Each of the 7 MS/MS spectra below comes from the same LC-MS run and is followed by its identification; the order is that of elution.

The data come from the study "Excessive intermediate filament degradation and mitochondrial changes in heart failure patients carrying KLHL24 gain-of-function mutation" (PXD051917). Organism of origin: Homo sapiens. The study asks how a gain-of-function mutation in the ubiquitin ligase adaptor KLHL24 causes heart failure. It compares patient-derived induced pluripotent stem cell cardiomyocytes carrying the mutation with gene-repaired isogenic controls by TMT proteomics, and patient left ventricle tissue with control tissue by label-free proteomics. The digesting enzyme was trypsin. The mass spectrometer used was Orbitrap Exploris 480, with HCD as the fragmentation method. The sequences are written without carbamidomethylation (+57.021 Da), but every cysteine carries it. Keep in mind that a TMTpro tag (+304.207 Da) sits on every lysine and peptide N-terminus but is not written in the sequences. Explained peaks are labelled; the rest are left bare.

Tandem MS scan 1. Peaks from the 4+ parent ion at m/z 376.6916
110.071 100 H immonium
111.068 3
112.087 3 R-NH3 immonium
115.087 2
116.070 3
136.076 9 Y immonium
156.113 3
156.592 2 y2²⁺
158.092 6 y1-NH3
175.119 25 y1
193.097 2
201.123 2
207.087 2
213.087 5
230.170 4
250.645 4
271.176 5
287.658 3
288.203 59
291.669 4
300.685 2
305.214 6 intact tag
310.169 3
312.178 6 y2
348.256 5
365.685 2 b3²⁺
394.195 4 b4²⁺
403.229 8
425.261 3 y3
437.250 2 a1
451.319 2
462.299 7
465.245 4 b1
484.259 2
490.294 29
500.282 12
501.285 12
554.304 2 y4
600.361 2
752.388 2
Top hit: CHQGYELHR
Match confidence: almost certain, 99%
Error: -0.0 ppm
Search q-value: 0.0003

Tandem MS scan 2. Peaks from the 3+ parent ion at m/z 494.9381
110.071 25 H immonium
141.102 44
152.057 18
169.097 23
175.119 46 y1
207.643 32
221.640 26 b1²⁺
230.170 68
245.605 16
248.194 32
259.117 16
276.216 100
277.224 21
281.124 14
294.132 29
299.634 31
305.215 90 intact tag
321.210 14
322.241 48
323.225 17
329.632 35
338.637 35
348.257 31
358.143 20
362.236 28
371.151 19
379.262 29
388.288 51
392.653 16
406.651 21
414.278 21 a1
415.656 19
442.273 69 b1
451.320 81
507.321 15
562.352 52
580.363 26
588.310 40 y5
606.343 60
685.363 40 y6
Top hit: HLENPPTSQR
Match confidence: highly likely, 90%
Error: +0.9 ppm
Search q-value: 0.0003

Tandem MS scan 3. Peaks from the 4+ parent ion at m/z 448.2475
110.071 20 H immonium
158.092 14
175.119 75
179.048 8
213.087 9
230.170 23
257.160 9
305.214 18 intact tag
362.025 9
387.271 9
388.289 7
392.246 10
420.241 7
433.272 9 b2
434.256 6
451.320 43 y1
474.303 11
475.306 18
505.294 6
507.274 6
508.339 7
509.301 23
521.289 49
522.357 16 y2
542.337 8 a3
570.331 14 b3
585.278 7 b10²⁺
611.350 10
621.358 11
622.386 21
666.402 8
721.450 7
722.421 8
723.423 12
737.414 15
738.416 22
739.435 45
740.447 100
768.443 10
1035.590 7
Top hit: GAHPSGGADDVAK
Match confidence: highly likely, 90%
Error: -0.4 ppm
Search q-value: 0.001

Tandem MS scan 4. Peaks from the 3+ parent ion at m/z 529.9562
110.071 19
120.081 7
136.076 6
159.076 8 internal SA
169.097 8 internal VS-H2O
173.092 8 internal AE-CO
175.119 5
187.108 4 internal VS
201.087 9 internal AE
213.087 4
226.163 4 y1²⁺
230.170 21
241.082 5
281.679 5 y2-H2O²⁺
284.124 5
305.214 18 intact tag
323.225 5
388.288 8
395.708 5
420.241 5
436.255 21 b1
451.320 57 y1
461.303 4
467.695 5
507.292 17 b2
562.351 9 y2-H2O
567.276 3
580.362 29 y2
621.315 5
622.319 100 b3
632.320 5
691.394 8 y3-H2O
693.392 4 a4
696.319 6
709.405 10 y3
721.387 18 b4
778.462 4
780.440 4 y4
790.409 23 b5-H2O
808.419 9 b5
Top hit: MADVSAEEK
Match confidence: almost certain, 99%
Error: -0.2 ppm
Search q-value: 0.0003

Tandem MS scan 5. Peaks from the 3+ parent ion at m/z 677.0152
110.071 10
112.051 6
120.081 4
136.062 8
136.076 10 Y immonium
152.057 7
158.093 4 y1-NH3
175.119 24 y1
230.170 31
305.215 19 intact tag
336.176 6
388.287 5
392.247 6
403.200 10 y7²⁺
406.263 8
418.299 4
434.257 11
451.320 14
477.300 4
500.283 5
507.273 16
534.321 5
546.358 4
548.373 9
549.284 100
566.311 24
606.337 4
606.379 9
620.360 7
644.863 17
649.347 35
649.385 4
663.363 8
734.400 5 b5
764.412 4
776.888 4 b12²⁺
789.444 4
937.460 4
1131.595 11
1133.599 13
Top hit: GDGSIVYLDGDRTNSR
Match confidence: highly likely, 90%
Error: +2.0 ppm
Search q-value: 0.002

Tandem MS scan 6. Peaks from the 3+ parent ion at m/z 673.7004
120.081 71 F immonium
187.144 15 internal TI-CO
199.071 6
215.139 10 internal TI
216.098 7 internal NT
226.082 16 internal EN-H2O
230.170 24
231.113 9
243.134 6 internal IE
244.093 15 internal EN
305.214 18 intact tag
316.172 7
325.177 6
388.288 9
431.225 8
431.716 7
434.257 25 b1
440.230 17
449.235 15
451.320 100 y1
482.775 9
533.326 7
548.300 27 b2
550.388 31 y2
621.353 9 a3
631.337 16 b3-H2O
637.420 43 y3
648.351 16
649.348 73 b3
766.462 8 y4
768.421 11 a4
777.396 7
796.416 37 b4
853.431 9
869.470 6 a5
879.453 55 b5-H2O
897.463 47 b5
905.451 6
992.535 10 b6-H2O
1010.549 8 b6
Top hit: ENTFTIENESVK
Match confidence: almost certain, 99%
Error: -1.2 ppm
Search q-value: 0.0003

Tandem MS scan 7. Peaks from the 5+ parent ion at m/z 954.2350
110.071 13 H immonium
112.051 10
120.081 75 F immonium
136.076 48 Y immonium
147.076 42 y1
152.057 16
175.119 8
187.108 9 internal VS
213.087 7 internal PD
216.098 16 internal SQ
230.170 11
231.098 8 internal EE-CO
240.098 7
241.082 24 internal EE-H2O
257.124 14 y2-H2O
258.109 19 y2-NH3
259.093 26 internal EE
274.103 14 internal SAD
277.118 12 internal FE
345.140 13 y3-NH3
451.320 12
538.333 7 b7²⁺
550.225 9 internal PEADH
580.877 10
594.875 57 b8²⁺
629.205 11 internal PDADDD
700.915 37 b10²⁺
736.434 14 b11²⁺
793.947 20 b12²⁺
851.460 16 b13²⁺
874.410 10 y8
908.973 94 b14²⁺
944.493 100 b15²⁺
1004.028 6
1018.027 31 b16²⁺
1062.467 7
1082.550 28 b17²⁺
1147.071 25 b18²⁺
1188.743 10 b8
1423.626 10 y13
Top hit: SFRPLLGLPDADDDAFEEYSADVEEEEPEADHPQMGVSQQ
Match confidence: highly likely, 90%
Error: -0.6 ppm
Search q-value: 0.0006